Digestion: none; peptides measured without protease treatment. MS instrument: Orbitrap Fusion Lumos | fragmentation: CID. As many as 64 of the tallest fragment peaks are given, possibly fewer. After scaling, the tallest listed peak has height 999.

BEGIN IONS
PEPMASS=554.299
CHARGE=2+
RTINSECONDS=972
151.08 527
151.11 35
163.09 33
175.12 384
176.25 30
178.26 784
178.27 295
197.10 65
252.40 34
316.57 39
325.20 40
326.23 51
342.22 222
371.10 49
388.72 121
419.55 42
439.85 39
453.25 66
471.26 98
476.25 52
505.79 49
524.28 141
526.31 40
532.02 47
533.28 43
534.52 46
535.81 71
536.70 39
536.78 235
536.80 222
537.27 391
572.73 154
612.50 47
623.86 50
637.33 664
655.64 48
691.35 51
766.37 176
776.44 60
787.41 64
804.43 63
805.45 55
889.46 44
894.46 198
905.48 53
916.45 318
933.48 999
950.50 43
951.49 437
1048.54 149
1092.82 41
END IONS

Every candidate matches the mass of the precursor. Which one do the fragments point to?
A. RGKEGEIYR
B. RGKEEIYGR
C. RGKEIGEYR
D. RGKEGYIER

Option: D; peptide: RGKEGYIER.

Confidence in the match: secure
Peaks accounted for: {"y1": 175.12, "b2-NH3": 197.10, "b3-NH3": 325.20, "b3": 342.22, "b4-H2O": 453.25, "b4": 471.26, "y8++": 476.25, "y5": 637.33, "b6": 691.35, "y6": 766.37, "a7": 776.44, "b7-NH3": 787.41, "b7": 804.43, "y7": 894.46, "a8": 905.48, "b8-NH3": 916.45, "b8": 933.48, "y8": 951.49}